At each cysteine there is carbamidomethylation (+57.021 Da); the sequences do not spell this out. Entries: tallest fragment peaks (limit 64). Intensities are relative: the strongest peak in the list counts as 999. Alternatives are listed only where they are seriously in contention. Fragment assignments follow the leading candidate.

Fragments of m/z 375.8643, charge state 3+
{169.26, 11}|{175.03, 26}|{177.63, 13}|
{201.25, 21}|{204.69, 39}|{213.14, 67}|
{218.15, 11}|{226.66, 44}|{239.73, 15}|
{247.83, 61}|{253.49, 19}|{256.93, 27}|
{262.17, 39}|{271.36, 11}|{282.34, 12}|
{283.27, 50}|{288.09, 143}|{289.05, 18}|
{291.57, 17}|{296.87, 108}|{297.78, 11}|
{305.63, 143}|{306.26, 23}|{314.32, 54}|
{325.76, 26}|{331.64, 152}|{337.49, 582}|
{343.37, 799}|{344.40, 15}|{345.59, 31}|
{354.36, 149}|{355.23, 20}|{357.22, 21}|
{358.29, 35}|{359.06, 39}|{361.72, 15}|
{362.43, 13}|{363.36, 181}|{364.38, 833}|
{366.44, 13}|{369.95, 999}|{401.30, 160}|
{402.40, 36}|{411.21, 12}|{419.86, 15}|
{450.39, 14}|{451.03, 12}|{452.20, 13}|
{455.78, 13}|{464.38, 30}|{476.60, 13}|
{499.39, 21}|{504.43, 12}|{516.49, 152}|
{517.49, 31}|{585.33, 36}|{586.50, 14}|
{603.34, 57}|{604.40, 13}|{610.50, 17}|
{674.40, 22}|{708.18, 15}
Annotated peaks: 175.03 [y1] | 213.14 [b4-H3PO4²⁺] | 226.66 [b3²⁺] | 256.93 [b5-H3PO4²⁺] | 262.17 [b4²⁺] | 288.09 [y2] | 296.87 [b5-H2O²⁺] | 305.63 [b5²⁺] | 314.32 [b6-H3PO4²⁺] | 337.49 [y6²⁺] | 343.37 [precursor-H3PO4³⁺] | 354.36 [b6-H2O²⁺ or b3-H3PO4] | 363.36 [b6²⁺] | 369.95 [precursor-H2O³⁺] | 401.30 [y3] | 402.40 [y3 iso1] | 516.49 [y4] | 517.49 [y4 iso1] | 603.34 [y5] | 604.40 [y5 iso1] | 674.40 [y6]
Interpretation: KRS(+79.97)ASDLLR (0.99)
Modified residues: phosphorylation on S3; Formula: C43H81N16O17P; Calculated mass: 1124.5703 Da; Share of listed intensity explained: 68%; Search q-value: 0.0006; Measured neutral mass: 1124.571 Da; Order taken from the database: K1-S3

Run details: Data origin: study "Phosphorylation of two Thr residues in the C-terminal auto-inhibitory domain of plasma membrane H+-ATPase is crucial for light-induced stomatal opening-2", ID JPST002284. The sample was taken from Arabidopsis thaliana. Recorded for this sample: material: guard cell protoplasts; extract: phosphopeptide enrichment (HAMMOC titania). Proteolytic enzyme: trypsin. Instrument: LTQ Orbitrap. Fragments were measured at unit resolution, so match them within 0.5 m/z.